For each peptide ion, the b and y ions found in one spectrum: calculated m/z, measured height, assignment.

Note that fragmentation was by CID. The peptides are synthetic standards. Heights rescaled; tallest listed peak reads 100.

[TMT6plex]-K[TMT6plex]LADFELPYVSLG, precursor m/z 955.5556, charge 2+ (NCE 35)
581.847 (10) (b6++),
587.428 (2) (b1),
635.340 (16) (y6),
638.389 (24) (b7++),
686.916 (9) (b8++),
748.424 (4) (y7),
768.447 (40) (b9++),
771.549 (2) (b3),
817.982 (100) (b10++),
861.498 (44) (b11++),
886.576 (15) (b4),
918.040 (12) (b12++),
1024.535 (4) (y9),
1033.645 (3) (b5),
1162.687 (10) (b6),
1275.771 (55) (b7),
1535.887 (2) (b9),
1634.956 (1) (b10)

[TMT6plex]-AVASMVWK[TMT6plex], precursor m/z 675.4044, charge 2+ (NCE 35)
301.207 (49) (b1),
376.276 (42) (y1),
400.276 (56) (b2),
471.313 (47) (b3),
558.345 (40) (b4),
562.355 (100) (y2),
689.385 (41) (b5),
788.454 (77) (b6),
792.464 (35) (y4),
879.496 (61) (y5),
950.533 (88) (y6),
974.533 (25) (b7),
1049.602 (47) (y7)

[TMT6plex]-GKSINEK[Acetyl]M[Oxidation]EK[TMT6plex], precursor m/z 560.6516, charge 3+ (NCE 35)
188.642 (1) (y1++),
308.205 (4) (b4++),
326.681 (17) (y3++),
365.226 (2) (b5++),
376.276 (76) (y1),
411.733 (55) (y4++),
415.287 (19) (b2),
429.748 (9) (b6++),
476.255 (17) (y5++),
502.319 (13) (b3),
505.318 (76) (y2),
514.801 (34) (b7++),
533.276 (46) (y6++),
588.318 (40) (b8++),
589.818 (10) (y7++),
615.403 (48) (b4),
633.334 (7) (y8++),
652.354 (100) (y3),
697.382 (2) (y9++),
729.446 (25) (b5),
822.459 (15) (y4),
858.488 (20) (b6),
951.502 (4) (y5),
1028.594 (6) (b7),
1065.545 (5) (y6)

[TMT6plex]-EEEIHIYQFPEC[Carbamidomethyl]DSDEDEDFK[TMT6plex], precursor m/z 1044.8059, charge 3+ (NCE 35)
359.213 (7) (b1),
376.276 (14) (y1),
434.224 (70) (b5++),
488.255 (12) (b2),
490.766 (44) (b6++),
506.245 (2) (y6++),
523.344 (37) (y2),
563.759 (4) (y7++),
572.298 (27) (b7++),
607.275 (2) (y8++),
617.298 (50) (b3),
636.327 (100) (b8++),
638.371 (11) (y3),
664.788 (2) (y9++),
709.861 (61) (b9++),
730.382 (74) (b4),
744.804 (4) (y10++),
758.388 (4) (b10++),
767.414 (25) (y4),
809.325 (4) (y11++),
822.909 (21) (b11++),
857.851 (85) (y12++),
867.441 (62) (b5),
882.441 (23) (y5),
902.924 (8) (b12++),
931.385 (61) (y13++),
960.438 (47) (b13++),
980.525 (93) (b6),
995.415 (21) (y14++),
1003.954 (15) (b14++),
1011.483 (38) (y6),
1061.467 (21) (b15++),
1076.946 (15) (y15++),
1125.989 (10) (b16++),
1126.510 (23) (y7),
1133.488 (5) (y16++),
1143.588 (32) (b7),
1183.502 (32) (b17++),
1202.018 (7) (y17++),
1213.542 (50) (y8),
1248.023 (10) (b18++),
1258.560 (13) (y18++),
1271.647 (37) (b8),
1305.537 (41) (b19++),
1323.081 (3) (y19++),
1328.569 (28) (y9),
1379.071 (7) (b20++),
1387.603 (5) (y20++),
1418.715 (43) (b9),
1488.600 (24) (y10),
1515.768 (2) (b10),
1617.642 (6) (y11),
1644.811 (1) (b11),
1714.695 (77) (y12),
1861.764 (15) (y13),
1989.822 (2) (y14)

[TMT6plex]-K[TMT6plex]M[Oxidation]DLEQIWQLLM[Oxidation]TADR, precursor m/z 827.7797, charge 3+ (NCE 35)
425.249 (44) (b3++),
462.231 (11) (y4),
546.312 (33) (b5++),
609.266 (22) (y5),
610.341 (56) (b6++),
666.883 (100) (b7++),
722.350 (33) (y6),
759.923 (44) (b8++),
760.382 (22) (y12++),
835.434 (22) (y7),
880.495 (56) (b10++),
937.036 (22) (b11++),
963.493 (22) (y8),
1010.554 (22) (b12++),
1149.572 (56) (y9),
1154.110 (33) (b15++),
1632.841 (22) (y13)

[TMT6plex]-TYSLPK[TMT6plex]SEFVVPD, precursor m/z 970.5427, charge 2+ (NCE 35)
581.313 (1) (b3),
682.895 (4) (b8++),
694.397 (2) (b4),
756.429 (12) (b9++),
792.377 (4) (y7),
805.963 (43) (b10++),
855.498 (100) (b11++),
904.024 (2) (b12++),
1246.688 (2) (y9)

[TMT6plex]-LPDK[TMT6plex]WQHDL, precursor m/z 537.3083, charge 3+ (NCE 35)
247.129 (4) (y2),
343.254 (7) (b1),
384.188 (22) (y3),
440.307 (13) (b2),
456.800 (26) (b4++),
549.839 (24) (b5++),
555.334 (24) (b3),
613.869 (100) (b6++),
634.335 (7) (y8++),
682.398 (24) (b7++),
739.911 (2) (b8++)

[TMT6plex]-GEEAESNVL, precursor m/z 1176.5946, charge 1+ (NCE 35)
416.234 (5) (b2),
545.277 (16) (b3),
616.314 (13) (b4),
745.357 (36) (b5),
832.389 (14) (b6),
946.432 (69) (b7),
1045.500 (100) (b8)

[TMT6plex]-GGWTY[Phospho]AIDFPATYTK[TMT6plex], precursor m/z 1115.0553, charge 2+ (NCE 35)
344.213 (2) (b2),
376.276 (18) (y1),
477.323 (5) (y2),
528.800 (2) (y7++),
530.292 (9) (b3),
631.340 (4) (b4),
640.387 (9) (y3),
741.434 (8) (y4),
799.889 (2) (y11++),
812.472 (5) (y5),
850.413 (5) (y12++),
874.370 (7) (b5),
909.524 (41) (y6),
943.452 (5) (y13++),
945.407 (12) (b6),
971.963 (5) (y14++),
1056.593 (100) (y7),
1058.491 (40) (b7),
1171.620 (15) (y8),
1173.518 (69) (b8),
1284.704 (8) (y9),
1320.586 (24) (b9),
1355.741 (6) (y10),
1417.639 (2) (b10),
1488.676 (3) (b11),
1598.771 (2) (y11),
1699.818 (3) (y12),
1853.835 (3) (b14),
1885.897 (2) (y13),
1942.919 (1) (y14)